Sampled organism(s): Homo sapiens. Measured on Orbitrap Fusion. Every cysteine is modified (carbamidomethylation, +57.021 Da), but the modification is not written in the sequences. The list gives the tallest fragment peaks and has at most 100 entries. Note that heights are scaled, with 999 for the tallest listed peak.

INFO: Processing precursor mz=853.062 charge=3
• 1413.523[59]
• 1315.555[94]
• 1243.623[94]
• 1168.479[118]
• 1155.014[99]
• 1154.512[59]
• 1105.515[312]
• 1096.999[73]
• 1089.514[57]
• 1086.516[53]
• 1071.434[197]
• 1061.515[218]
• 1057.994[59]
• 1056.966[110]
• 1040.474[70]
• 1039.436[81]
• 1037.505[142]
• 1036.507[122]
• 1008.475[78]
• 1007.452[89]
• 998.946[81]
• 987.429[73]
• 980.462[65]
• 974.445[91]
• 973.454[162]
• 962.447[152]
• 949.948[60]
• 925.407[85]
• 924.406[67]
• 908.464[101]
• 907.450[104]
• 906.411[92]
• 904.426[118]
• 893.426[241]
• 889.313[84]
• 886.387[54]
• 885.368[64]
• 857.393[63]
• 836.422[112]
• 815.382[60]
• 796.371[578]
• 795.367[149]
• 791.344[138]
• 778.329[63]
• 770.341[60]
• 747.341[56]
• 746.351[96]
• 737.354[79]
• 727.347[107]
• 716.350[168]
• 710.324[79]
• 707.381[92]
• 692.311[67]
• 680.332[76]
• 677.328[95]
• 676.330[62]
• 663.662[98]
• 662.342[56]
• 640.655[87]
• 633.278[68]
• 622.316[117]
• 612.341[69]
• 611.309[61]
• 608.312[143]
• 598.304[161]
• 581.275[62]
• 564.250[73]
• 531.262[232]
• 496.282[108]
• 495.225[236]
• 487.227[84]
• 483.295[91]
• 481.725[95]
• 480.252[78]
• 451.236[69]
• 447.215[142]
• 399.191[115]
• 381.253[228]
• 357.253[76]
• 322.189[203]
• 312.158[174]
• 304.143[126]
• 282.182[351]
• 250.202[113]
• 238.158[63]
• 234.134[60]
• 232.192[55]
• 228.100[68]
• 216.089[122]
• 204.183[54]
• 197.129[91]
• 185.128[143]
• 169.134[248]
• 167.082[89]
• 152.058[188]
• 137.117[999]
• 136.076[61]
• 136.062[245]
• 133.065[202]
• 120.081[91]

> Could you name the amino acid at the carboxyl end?
It is arginine (R).

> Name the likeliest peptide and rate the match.
  K(+8)LPVDSVFNK(+8)FEDEDS(ph)DDVPR(+10): very strong, 99%

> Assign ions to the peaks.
{"185.128": "y1", "282.182": "y2", "381.253": "y3", "496.282": "y4", "611.309": "y5", "1413.523": "y11", "998.946": "y16 2+", "1154.512": "y19 2+", "250.202": "b2", "680.332": "y6-H3PO4", "795.367": "y7-H3PO4", "924.406": "y8-H3PO4", "1039.436": "y9-H3PO4", "1168.479": "y10-H3PO4", "1315.555": "y11-H3PO4", "906.411": "y15-H3PO4 2+", "949.948": "y16-H3PO4 2+", "1007.452": "y17-H3PO4 2+", "1105.515": "y19-H3PO4 2+", "232.192": "b2-H2O", "1089.514": "b19-H3PO4 2+", "312.158": "int. PVD", "399.191": "int. PVDS", "120.081": "immonium F", "1155.014": "y19 2+ isotope"}